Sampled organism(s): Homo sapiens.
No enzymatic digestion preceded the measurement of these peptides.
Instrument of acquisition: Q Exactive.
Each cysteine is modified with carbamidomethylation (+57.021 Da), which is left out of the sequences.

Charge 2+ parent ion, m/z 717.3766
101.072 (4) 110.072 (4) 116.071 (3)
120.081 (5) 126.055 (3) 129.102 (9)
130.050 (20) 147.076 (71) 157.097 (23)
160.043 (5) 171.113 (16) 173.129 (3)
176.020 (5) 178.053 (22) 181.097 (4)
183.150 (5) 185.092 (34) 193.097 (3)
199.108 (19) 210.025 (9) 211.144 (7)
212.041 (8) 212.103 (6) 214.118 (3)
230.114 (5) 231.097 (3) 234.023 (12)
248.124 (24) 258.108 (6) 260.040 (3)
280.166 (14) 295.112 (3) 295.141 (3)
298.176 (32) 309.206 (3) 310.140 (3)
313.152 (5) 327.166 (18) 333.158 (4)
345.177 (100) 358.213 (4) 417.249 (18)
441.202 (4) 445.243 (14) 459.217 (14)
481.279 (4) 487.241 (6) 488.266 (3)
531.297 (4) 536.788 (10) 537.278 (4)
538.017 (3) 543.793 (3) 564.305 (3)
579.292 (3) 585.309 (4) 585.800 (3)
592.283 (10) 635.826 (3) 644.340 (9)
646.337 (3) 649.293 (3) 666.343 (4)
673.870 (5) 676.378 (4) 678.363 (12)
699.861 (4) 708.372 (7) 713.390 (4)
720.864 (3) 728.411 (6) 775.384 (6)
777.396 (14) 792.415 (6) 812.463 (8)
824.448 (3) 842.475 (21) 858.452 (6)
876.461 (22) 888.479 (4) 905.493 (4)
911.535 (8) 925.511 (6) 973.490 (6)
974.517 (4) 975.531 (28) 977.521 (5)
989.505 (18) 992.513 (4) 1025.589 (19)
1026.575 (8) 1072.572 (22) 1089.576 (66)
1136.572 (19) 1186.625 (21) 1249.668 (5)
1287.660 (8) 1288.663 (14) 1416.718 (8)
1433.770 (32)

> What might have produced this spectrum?
SPLFM[Oxidation]GKVVNPTQ (very strong, 99%)

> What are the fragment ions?
147.08,y1
248.12,y2
345.18,y3
459.22,y4
842.48,y8
989.51,y9
1136.57,y10
1249.67,y11
673.87,y12++
185.09,b2
298.18,b3
445.24,b4
592.28,b5
649.29,b6
777.40,b7
876.46,b8
975.53,b9
488.27,b9++
1089.58,b10
1186.63,b11
1287.66,b12
644.34,b12++
130.05,y1-NH3
230.11,y2-H2O
231.10,y2-NH3
327.17,y3-H2O
441.20,y4-H2O
925.51,y9-CH4SO
1072.57,y10-CH4SO
280.17,b3-H2O
812.46,b8-CH4SO
858.45,b8-H2O
911.54,b9-CH4SO
585.31,b11-NH3++
635.83,b12-NH3++
157.10,a2
417.25,a4
708.37,prec-H2O++
171.11,int(PT-CO)
181.10,int(PT-H2O)
183.15,int(PL-CO)
199.11,int(PT)
211.14,int(PL)
212.10,int(NP)
214.12,int(VN)
295.11,int(FM[Oxidation])
295.14,int(NPT-H2O)
313.15,int(NPT)
333.16,int(M[Oxidation]GK)
358.21,int(PLF)
101.07,imm(Q)
120.08,imm(F)

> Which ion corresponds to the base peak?
The peak at m/z 345.177 comes from y3, that is, the last 3 residues (PTQ), charge 1+.

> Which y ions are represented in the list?
y1, y2, y3, y4, y8, y9, y10, y11 and y12.

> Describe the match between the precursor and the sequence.
Calculated m/z 717.3765 implies an error of +0.1 ppm.

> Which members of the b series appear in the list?
b2, b3, b4, b5, b6, b7, b8, b9, b10, b11 and b12.